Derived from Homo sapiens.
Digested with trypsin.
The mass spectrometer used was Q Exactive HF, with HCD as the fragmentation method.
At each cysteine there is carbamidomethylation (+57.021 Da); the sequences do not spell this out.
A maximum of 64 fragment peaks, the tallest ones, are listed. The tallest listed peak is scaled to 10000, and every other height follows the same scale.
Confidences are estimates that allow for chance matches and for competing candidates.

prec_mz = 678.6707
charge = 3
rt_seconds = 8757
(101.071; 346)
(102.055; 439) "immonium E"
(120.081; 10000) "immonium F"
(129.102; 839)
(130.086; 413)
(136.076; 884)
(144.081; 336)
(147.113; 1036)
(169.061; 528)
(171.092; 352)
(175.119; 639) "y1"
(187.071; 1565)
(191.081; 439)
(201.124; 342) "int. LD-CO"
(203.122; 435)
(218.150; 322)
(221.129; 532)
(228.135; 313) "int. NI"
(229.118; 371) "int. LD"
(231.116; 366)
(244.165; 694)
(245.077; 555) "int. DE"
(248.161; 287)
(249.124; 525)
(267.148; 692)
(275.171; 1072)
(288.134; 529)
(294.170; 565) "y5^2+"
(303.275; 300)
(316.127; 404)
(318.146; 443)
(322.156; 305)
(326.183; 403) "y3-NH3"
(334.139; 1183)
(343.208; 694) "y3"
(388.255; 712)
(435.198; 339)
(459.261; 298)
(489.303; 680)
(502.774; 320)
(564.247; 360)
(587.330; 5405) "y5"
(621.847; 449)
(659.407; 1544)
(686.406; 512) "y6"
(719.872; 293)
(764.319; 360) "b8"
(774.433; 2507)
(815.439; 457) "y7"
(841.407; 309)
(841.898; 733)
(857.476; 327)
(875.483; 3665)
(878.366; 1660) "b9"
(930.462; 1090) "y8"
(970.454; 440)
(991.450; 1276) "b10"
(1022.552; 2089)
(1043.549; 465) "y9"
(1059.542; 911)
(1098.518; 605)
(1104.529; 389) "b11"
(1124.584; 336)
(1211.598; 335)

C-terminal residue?
Arginine (R)

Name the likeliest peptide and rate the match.
* KGSMSDSANILDEVPFPAR (0.99)

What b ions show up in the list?
b8, b9, b10 and b11.

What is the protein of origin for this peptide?
Membrane protein MLC1 (MLC1, Q15049), residues 175 to 193.

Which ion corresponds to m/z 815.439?
For m/z 815.439, the assignment is y7: the last 7 residues (EVPFPAR), charge 1+.

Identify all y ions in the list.
y1, y3, y5, y6, y7, y8 and y9.